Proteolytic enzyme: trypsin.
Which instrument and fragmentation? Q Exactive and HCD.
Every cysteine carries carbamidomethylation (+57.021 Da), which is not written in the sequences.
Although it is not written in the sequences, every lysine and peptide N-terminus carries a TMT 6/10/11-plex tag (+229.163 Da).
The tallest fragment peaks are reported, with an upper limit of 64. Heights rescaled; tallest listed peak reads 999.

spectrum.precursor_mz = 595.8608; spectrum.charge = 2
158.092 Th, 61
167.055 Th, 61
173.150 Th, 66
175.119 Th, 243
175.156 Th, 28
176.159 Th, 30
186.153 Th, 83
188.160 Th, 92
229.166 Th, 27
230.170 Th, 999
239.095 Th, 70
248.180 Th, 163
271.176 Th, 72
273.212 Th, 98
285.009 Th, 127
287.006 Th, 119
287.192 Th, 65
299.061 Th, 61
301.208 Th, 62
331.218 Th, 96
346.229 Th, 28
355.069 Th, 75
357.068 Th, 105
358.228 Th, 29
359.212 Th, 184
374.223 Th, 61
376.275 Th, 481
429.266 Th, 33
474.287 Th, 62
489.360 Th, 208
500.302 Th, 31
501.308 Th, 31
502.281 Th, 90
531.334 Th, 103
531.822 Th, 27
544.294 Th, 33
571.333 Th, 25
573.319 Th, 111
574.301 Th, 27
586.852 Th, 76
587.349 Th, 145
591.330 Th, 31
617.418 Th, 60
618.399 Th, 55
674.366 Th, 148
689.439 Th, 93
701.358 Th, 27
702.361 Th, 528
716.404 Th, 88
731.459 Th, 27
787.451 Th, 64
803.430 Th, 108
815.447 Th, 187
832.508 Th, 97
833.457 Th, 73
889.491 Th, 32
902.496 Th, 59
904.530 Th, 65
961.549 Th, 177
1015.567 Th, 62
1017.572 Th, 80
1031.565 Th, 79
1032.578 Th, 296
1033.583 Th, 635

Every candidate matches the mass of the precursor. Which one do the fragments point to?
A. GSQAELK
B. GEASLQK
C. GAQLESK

(A)
Matched b and y fragment ions: 11 for A, 6 for B and 5 for C.

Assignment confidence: 0.99
Fragment annotation:
tag ion: 230.170
b5: 702.361
y1: 376.275
y2: 489.360
b6: 815.447
a5: 674.366
precursor-NH3++: 587.349
b4: 573.319
y4: 689.439
b3: 502.281
precursor-H2O++: 586.852
y6: 904.530
b1: 287.192
a6: 787.451
a3: 474.287
b2: 374.223
y3: 618.399
a2: 346.229